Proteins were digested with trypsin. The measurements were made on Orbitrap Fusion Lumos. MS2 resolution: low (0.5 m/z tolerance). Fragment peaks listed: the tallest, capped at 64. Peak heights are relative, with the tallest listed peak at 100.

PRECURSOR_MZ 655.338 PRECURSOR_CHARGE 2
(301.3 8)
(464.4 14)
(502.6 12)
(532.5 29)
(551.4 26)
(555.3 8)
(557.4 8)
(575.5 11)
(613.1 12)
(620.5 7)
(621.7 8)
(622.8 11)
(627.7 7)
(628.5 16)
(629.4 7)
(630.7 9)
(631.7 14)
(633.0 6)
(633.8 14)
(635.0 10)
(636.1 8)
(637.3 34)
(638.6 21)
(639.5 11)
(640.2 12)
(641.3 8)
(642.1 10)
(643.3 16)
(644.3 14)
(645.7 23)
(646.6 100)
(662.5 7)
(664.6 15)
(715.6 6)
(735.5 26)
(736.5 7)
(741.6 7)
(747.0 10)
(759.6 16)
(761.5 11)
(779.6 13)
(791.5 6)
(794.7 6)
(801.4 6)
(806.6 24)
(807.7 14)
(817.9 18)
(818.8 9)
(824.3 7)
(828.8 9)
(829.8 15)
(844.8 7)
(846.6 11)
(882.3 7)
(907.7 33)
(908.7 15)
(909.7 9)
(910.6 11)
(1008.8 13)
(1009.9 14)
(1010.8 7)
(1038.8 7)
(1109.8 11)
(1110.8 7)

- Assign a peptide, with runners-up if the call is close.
  LSAMTAALSETSK
Confidence in the match: 0.99
Also possible: none

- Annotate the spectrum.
  464.4 y4, 551.4 y5, 664.6 y6, 735.5 y7, 806.6 y8, 907.7 y9, 1109.8 y11, 575.5 b6, 759.6 b8, 846.6 b9, 557.4 b6-H2O, 628.5 b7-H2O, 741.6 b8-H2O, 646.6 precursor-H2O 2+, 629.4 b7-H2O isotope, 736.5 y7 isotope, 807.7 y8 isotope, 908.7 y9 isotope, 1110.8 y11 isotope

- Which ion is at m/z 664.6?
  At m/z 664.6: y6, corresponding to the last 6 residues (LSETSK), charge 1+.